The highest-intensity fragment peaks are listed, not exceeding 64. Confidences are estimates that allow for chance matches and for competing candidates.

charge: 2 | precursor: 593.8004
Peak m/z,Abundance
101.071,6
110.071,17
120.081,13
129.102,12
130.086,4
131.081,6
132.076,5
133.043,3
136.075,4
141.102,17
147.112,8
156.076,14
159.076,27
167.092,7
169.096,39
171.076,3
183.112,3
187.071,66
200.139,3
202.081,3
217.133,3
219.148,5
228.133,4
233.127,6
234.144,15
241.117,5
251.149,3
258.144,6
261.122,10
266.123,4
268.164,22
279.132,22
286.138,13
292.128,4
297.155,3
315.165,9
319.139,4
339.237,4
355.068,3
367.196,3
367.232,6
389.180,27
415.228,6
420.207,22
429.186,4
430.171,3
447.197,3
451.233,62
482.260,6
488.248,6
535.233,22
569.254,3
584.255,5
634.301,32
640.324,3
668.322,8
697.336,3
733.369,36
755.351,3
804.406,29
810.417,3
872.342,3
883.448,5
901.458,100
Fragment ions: 147.112 y1+ +K, 234.144 y2+ +S, 420.207 y4+ +GE, 535.233 y5+ +D, 634.301 y6+ +V, 733.369 y7+ +V, 804.406 y8+ +A, 901.458 y9+ +P, 451.233 y9++, 187.071 b2+ +DA, 286.138 b3+ +V, 129.102 y1-H2O+, 130.086 y1-NH3+, 883.448 y9-H2O+, 159.076 a2+, 258.144 a3+, 141.102 internal PA-CO, 169.096 internal PA, 268.164 internal AVP, 367.232 internal VPAV, 482.260 internal PAVVD
Best match: DAVPAVVDGESK 99%
Theoretical neutral mass: 1185.5877 Da
Protein match: Failed axon connections homolog (LOC116292858, A0A6P8HM51)
Termini: one end was not made by the enzyme

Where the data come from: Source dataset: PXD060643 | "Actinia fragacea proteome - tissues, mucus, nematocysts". Organism of origin: Actinia fragacea. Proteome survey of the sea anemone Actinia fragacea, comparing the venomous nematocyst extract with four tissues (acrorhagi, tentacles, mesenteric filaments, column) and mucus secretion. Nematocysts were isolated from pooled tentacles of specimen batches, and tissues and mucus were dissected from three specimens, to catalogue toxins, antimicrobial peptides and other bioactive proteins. Proteolysis was carried out with trypsin. Mass spectrometer: Q Exactive HF.